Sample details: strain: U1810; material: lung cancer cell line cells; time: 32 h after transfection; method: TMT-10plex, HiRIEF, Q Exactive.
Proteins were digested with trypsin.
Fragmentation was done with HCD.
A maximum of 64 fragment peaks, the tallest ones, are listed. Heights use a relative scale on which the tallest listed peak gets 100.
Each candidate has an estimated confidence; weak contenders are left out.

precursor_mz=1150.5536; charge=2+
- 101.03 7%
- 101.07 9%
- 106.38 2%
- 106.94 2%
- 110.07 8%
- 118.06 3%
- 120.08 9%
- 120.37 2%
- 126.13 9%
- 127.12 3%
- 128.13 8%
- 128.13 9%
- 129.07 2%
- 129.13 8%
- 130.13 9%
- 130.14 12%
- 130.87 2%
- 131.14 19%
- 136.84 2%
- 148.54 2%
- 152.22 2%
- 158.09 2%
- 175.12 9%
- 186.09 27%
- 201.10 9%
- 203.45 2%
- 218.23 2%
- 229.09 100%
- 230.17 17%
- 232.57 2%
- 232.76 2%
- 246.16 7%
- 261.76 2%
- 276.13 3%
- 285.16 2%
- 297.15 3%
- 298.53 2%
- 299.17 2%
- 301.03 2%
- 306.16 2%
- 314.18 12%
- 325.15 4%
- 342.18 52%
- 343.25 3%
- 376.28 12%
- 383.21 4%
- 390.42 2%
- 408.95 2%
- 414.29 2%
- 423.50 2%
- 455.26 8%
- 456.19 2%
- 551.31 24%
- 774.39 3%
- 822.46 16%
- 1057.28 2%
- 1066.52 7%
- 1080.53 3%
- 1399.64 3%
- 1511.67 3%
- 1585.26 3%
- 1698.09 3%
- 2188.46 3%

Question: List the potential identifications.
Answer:
#1 (+43.01)-GQIIGNFQAFDEDTGLPAHAR (0.99)

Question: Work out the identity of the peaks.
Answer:
y1 175.12
y2 246.16
y3 383.21
y5 551.31
y8 822.46
y10 1066.52
b1 101.03
b2 229.09
b3 342.18
b4 455.26
y1-NH3 158.09
b3-NH3 325.15
a2 201.10
a3 314.18
FQ internal 276.13
IGN internal 285.16
PAH internal 306.16
Imm-Q 101.07
Imm-H 110.07
Imm-F 120.08

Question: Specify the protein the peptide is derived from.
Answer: Desmoglein-2 (DSG2, Q14126), residues 407 to 427.

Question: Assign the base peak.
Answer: m/z 229.09 is assigned as b2, that is, the first 2 residues (GQ), charge 1+.

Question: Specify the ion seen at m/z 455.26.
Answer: Ion b4 is the peak at m/z 455.26: the first 4 residues (GQII), charge 1+.